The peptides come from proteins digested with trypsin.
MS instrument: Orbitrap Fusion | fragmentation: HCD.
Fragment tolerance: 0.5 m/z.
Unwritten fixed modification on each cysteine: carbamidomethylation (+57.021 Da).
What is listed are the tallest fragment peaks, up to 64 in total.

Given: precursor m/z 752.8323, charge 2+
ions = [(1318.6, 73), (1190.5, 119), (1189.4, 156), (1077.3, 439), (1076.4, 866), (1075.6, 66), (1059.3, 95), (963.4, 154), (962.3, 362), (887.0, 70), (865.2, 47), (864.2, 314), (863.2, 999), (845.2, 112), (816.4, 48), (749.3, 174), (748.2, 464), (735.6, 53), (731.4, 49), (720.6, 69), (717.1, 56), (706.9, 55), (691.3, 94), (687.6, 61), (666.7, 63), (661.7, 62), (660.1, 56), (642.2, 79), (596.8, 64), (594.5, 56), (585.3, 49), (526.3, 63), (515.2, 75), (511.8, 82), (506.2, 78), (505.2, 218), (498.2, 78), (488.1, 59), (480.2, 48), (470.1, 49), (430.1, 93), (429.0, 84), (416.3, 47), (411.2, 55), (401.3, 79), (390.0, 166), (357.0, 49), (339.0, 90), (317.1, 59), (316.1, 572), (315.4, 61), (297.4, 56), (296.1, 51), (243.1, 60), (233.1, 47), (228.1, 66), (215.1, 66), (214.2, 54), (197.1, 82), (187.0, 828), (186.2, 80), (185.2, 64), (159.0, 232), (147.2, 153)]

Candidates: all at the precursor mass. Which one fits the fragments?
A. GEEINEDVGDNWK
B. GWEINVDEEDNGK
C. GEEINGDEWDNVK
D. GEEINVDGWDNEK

The answer is D. b and y ions matched: 9 for A, 2 for B, 10 for C and 15 for D.

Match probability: 0.99
Marked peaks: y1 (147.2); b2 (187.0); b3 (316.1); y3 (390.0); b4-H2O (411.2); b4 (429.0); y4-NH3 (488.1); y4 (505.2); y4 isotope (506.2); a5 (515.2); b5-NH3 (526.3); b6 (642.2); y5 (691.3); y6 (748.2); y6 isotope (749.3); y7-H2O (845.2); y7 (863.2); y7 isotope (864.2); y8 (962.3); y8 isotope (963.4); y9-NH3 (1059.3); y9 (1076.4); y9 isotope (1077.3); y10 (1189.4); y10 isotope (1190.5); y11 (1318.6)